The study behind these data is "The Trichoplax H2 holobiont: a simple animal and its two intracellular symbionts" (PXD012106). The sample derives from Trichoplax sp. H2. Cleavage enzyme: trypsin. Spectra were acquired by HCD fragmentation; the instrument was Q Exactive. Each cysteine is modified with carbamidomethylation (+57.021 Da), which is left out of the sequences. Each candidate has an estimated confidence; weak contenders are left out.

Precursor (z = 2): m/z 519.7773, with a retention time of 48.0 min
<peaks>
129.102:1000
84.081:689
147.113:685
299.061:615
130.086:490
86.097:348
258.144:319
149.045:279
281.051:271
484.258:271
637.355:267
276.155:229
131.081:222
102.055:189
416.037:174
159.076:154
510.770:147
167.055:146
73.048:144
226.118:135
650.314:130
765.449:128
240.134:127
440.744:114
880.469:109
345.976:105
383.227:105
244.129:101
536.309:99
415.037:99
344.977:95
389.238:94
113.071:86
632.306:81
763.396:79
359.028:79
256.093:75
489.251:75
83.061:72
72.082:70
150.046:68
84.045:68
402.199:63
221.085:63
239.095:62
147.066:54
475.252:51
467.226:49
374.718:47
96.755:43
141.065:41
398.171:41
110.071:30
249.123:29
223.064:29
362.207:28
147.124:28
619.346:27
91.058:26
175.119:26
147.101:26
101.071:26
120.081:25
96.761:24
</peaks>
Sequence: ASDKTFIEK
How sure: very strong, 99%
Also possible: none in contention
Precursor mass error: +0.7 ppm
Bond coverage: 8 of 8
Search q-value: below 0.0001
Measured neutral mass: 1037.540 Da
Order not shown by the fragments: none
Peak annotations:
<peaks>
129.102:1000 <y1-H2O>
84.081:689 <immonium K-NH3>
147.113:685 <y1>
299.061:615 <unknown>
130.086:490 <y1-NH3>
86.097:348 <immonium L/I>
258.144:319 <y2-H2O>
149.045:279 <unknown>
281.051:271 <unknown>
484.258:271 <y8^2+>
637.355:267 <y5>
276.155:229 <y2>
131.081:222 <a2>
102.055:189 <immonium E>
416.037:174 <unknown>
159.076:154 <b2>
510.770:147 <precursor-H2O^2+>
167.055:146 <unknown>
73.048:144 <unknown>
226.118:135 <unknown>
650.314:130 <b6>
765.449:128 <y6>
240.134:127 <unknown>
440.744:114 <y7^2+>
880.469:109 <y7>
345.976:105 <unknown>
383.227:105 <y6^2+>
244.129:101 <internal DK>
536.309:99 <y4>
415.037:99 <unknown>
344.977:95 <unknown>
389.238:94 <y3>
113.071:86 <unknown>
632.306:81 <b6-H2O>
763.396:79 <b7>
359.028:79 <unknown>
256.093:75 <b3-H2O>
489.251:75 <unknown>
83.061:72 <unknown>
72.082:70 <unknown>
150.046:68 <unknown>
84.045:68 <immonium E-H2O>
402.199:63 <b4>
221.085:63 <unknown>
239.095:62 <unknown>
147.066:54 <unknown>
475.252:51 <y8-H2O^2+>
467.226:49 <unknown>
374.718:47 <y6-NH3^2+>
96.755:43 <unknown>
141.065:41 <b2-H2O>
398.171:41 <unknown>
110.071:30 <unknown>
249.123:29 <internal TF>
223.064:29 <unknown>
362.207:28 <internal TFI>
147.124:28 <unknown>
619.346:27 <y5-H2O>
91.058:26 <unknown>
175.119:26 <unknown>
147.101:26 <unknown>
101.071:26 <unknown>
120.081:25 <immonium F>
96.761:24 <unknown>
</peaks>